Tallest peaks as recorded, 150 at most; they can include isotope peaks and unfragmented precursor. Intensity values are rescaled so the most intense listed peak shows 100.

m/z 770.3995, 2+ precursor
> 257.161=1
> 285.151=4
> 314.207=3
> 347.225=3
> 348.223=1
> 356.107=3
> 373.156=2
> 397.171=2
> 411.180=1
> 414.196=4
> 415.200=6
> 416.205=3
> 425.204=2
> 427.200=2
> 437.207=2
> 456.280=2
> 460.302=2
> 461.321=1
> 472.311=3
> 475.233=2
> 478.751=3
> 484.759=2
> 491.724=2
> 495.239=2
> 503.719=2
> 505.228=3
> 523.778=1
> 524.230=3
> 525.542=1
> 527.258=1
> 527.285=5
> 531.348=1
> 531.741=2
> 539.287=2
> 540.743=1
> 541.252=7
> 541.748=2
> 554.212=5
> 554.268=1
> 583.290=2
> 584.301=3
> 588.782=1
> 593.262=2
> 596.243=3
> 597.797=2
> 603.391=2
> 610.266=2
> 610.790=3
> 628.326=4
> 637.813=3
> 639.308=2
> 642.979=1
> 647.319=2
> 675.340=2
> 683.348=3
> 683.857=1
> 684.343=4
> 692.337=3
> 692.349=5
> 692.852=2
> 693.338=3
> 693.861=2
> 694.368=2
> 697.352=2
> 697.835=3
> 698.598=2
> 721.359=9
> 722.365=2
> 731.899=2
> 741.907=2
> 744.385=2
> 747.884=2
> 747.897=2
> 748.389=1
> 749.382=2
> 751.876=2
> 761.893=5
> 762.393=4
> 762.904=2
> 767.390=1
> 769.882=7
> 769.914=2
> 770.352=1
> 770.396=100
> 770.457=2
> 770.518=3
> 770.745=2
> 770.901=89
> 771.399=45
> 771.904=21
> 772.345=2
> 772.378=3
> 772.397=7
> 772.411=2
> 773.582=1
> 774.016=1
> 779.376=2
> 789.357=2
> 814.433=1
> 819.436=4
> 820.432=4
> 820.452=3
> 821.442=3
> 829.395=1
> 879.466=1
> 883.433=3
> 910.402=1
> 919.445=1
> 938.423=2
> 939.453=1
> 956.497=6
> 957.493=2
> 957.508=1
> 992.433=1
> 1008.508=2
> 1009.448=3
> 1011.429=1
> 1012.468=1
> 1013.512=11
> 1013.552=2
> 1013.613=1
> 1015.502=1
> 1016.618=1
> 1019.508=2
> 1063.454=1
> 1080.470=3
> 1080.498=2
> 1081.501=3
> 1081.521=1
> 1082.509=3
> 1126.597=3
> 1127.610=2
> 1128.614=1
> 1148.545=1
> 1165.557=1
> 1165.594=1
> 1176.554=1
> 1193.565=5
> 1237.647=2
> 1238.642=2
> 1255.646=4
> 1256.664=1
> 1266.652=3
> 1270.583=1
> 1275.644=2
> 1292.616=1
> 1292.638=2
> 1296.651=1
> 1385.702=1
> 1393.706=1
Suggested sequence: [Carbamidomethyl]-VQELGHGC[Carbamidomethyl]AALVTK, 85%; or anything else, 15%
Formula: C65H110N20O21S | Theoretical neutral mass: 1538.7875 Da | Backbone bonds with an ion: 12 of 13 | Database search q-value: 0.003 | Residues whose order the peaks leave open: G7-C8
Peak assignments: precursor(2+) 770.396 | y10 1013.512 | b6 721.359 | y9 956.497 | y13(2+) 692.349 | b11 1193.565 | b4 527.285 | precursor-NH3(2+) 761.893 | b3 414.196 | y12 1255.646 | y8 819.436 | precursor-NH3(2+) iso1 762.393 | y12(2+) 628.326 | y8 iso1 820.432 | b2 285.151 | y9(2+) 478.751 | b9 1009.448 | b12-H2O(2+) 637.813 | b10 iso2 1082.509 | y3 347.225 | LVT internal 314.207 | y13-H2O(2+) 683.348 | b10 iso1 1081.501 | y11 1126.597 | y8 iso2 821.442 | b5 584.301 | b9(2+) 505.228 | b10-H2O(2+) 531.741 | b13(2+) 697.352 | b10 1080.498 | y12-H2O iso1 1238.642 | y4 460.302 | y9 iso1 957.493 | y11 iso1 1127.610 | b12 1292.638 | y13(2+) iso1 692.852 | b8 938.423 | b3-NH3 397.171 | b6 iso1 722.365 | y12-H2O 1237.647 | b10(2+) 540.743 | b11-NH3 1176.554 | a2 257.161 | y5 531.348 | y9-NH3 939.453 | b10-NH3 1063.454 | y11 iso2 1128.614 | b13 1393.706 | b9-NH3 992.433 | b11-NH3(2+) 588.782 | y9 iso1 957.508

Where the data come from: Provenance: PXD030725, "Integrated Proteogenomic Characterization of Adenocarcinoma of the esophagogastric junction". The sample was taken from Homo sapiens. Sample conditions: material: esophagogastric junction tissue. Digest: trypsin. Instrument: autoflex.